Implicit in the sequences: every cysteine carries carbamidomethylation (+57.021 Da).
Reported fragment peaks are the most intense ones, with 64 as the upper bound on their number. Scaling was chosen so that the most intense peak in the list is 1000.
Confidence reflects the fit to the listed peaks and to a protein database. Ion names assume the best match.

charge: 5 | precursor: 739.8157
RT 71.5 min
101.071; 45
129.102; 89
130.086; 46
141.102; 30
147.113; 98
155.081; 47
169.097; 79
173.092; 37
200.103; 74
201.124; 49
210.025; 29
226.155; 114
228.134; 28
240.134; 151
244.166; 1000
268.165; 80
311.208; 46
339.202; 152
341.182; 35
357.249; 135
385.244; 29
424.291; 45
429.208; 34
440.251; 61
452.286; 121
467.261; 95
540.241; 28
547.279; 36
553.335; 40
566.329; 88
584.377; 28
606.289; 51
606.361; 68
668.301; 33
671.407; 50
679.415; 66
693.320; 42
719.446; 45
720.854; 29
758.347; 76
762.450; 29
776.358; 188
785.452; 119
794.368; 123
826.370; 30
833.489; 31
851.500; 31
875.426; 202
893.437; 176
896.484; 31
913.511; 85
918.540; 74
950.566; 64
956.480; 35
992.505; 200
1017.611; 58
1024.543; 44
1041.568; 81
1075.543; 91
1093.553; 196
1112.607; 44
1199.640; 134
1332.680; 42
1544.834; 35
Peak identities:
147.113,y1+ +K
244.166,y2+ +P
357.249,y3+ +I
584.377,y5+ +NL
671.407,y6+ +S
785.452,y7+ +N
913.511,y8+ +Q
1041.568,y9+ +Q
1112.607,y10+ +A
1199.640,y11+ +S
129.102,y1-H2O+
130.086,y1-NH3+
226.155,y2-H2O+
896.484,y8-NH3+
1024.543,y9-NH3+
240.134,int(PAA)
268.165,int(LPG)
339.202,int(PAAV)
341.182,int(TPAA)
385.244,int(VITA)
429.208,int(NSNL)
452.286,int(PAAVL)
101.071,Imm-Q
Potential peptides:
  IHPSTASTVVTPAAVLPGLAQ(+0.98)VITAVSAQQNSNLIPK - 0.55
  IHPSTASTVVTPAAVLPGLAQVITAVSAQQNSNLIPK via the M+1 peak - 0.35
Deamidation and a 13C precursor both add about 1 Da.
Source protein: Zinc fingers and homeoboxes protein 1 (ZHX1, Q9UKY1)
Protein's organism: Homo sapiens

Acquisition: Species: Homo sapiens. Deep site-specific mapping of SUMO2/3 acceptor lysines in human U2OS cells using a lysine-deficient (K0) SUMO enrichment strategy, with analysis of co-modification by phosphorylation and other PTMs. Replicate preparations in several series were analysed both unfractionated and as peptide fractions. Conditions of this sample: strain: U2OS; material: cells; method: Q Exactive HF; fraction: F6. Proteolysis was carried out with trypsin. Peptide fragmentation: HCD.